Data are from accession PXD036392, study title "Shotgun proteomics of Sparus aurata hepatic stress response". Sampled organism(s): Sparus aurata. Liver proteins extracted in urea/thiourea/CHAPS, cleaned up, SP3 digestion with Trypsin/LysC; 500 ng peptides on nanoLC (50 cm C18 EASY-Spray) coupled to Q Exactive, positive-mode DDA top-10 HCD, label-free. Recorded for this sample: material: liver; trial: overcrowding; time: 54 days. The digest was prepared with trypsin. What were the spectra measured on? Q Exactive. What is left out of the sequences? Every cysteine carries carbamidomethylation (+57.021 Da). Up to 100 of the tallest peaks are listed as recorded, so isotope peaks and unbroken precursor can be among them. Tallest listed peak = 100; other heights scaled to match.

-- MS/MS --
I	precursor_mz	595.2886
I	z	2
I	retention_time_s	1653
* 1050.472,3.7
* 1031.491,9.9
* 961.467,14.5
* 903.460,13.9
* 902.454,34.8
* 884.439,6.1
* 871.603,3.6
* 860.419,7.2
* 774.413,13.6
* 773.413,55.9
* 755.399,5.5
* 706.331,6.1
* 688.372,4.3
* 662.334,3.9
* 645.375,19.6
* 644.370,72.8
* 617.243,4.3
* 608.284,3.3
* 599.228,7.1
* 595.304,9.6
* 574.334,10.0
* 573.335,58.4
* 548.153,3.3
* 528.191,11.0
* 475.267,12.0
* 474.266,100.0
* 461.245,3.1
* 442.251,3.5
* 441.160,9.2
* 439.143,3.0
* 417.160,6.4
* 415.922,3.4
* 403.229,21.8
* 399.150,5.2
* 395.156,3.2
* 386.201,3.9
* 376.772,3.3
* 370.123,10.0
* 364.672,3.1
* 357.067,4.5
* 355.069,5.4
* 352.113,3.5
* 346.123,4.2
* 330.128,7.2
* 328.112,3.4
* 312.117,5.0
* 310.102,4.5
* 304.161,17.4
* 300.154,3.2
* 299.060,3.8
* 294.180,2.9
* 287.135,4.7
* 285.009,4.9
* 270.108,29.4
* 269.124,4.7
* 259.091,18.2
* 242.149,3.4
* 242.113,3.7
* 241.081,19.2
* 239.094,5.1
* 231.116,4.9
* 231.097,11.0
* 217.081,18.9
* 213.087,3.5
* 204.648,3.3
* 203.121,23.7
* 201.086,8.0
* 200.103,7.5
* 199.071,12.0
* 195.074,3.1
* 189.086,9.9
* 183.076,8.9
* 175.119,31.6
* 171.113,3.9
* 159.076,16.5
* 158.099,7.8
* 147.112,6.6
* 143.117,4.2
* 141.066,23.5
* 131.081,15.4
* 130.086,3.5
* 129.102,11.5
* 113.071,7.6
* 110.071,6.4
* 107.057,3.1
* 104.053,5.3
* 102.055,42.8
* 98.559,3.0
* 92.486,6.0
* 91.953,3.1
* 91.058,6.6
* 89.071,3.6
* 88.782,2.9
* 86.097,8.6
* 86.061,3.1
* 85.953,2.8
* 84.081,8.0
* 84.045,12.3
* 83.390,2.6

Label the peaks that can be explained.
175.119 [y1], 304.161 [y2], 403.229 [y3], 474.266 [y4], 573.335 [y5], 644.370 [y6], 773.413 [y7], 902.454 [y8], 1031.491 [y9], 159.076 [b2], 417.160 [b4], 617.243 [b6], 287.135 [y2-NH3], 386.201 [y3-NH3], 755.399 [y7-H2O], 884.439 [y8-H2O], 141.066 [b2-H2O], 270.108 [b3-H2O], 399.150 [b4-H2O], 528.191 [b5-H2O], 599.228 [b6-H2O], 131.081 [a2], 143.117 [int AV-CO], 171.113 [int AV], 183.076 [int EA-H2O], 189.086 [int SE-CO], 199.071 [int SE-H2O], 201.086 [int EA], 217.081 [int SE], 231.097 [int EE-CO], 241.081 [int EE-H2O], 242.149 [int AVA], 259.091 [int EE], 300.154 [int EAV], 312.117 [int EEA-H2O], 328.112 [int SEE-H2O], 330.128 [int EEA], 346.123 [int SEE], 84.045 [E-H2O immonium], 102.055 [E immonium], 475.267 [y4+i], 574.334 [y5+i], 645.375 [y6+i], 774.413 [y7+i], 903.460 [y8+i]

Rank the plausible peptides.
ASEEEAVAVER
Certainty: confident, 99%

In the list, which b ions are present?
b2, b4 and b6.

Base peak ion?
The identity of the m/z 474.266 peak is y4: the last 4 residues (AVER), charge 1+.

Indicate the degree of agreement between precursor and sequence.
m/z (calc) = 595.2884; error = +0.3 ppm.

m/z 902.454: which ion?
m/z 902.454 = y8; the last 8 residues (EEAVAVER), charge 1+.